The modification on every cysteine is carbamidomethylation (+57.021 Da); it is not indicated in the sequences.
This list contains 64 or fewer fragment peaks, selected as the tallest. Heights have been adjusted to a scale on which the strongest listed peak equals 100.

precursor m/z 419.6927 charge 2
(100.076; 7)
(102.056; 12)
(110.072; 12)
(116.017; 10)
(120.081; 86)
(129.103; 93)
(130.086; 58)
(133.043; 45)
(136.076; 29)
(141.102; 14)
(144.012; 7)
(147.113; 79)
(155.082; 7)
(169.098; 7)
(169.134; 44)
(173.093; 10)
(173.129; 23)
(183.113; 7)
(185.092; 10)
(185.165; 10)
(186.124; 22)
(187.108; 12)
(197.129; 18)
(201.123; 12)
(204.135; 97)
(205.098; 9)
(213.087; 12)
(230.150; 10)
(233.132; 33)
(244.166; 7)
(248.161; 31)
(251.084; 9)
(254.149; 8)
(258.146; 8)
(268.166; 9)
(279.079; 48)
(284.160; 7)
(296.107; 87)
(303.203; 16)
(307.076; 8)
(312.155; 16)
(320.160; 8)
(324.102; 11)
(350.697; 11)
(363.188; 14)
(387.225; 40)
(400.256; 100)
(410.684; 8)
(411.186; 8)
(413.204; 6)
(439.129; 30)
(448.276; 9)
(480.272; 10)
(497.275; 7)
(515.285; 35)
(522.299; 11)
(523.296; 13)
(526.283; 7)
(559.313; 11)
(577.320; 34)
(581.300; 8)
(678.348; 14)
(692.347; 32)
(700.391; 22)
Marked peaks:
147.113  y1 +K
204.135  y2 +G
303.203  y3 +V
400.256  y4 +P
515.285  y5 +D
258.146  y5^2
678.348  y6 +Y
324.102  b2 +CY
439.129  b3 +D
129.103  y1-H2O
130.086  y1-NH3
186.124  y2-H2O
187.108  y2-NH3
497.275  y5-H2O
133.043  a1
296.107  a2
410.684  precursor-H2O^2
169.134  internal PV-CO
185.092  internal DP-CO
197.129  internal PV
213.087  internal DP
254.149  internal PVG
312.155  internal DPV
136.076  immonium Y
411.186  precursor-H2O^2 iso1
Proposed peptide: CYDPVGK
Conf.: almost certain, 99%
Mods: only the fixed ones
Formula: C36H55N9O12S
Calculated monoisotopic mass: 837.3691 Da
Share of listed intensity explained: 58%
Bond coverage: 6 of 6
Species: Homo sapiens
Order not fixed by the main ion series: none

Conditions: The specimen is from Homo sapiens. Experimental condition: material: colorectal tissue, microdissected cells (FFPE); clinical group: adenoma. Digestion was done with trypsin. MS/MS fragmentation: HCD.